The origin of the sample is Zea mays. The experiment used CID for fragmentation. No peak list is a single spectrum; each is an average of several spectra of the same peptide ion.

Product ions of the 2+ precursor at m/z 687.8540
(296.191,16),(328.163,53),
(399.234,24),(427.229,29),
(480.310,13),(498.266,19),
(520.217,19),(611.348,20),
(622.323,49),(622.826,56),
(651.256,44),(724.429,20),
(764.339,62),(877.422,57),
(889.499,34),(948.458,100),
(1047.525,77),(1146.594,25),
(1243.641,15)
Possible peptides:
#1 MPVVALLMDEEK (confident, 99%)
Molecular formula: C60H103N13O19S2
Cleavages seen: 8 of 11
Assignments: y8+ 948.458, y9+ 1047.525, y6+ 764.339, y7+ 877.422, y11++ M+1 622.826, b3+ 328.163, y11++ 622.323, y5+ 651.256, b4+ 427.229, y10+ 1146.594, a4+ 399.234, b6+ 611.348, b7+ 724.429, b5+ 498.266, y4+ 520.217, internal PVV 296.191, y11+ 1243.641, internal PVVAL 480.310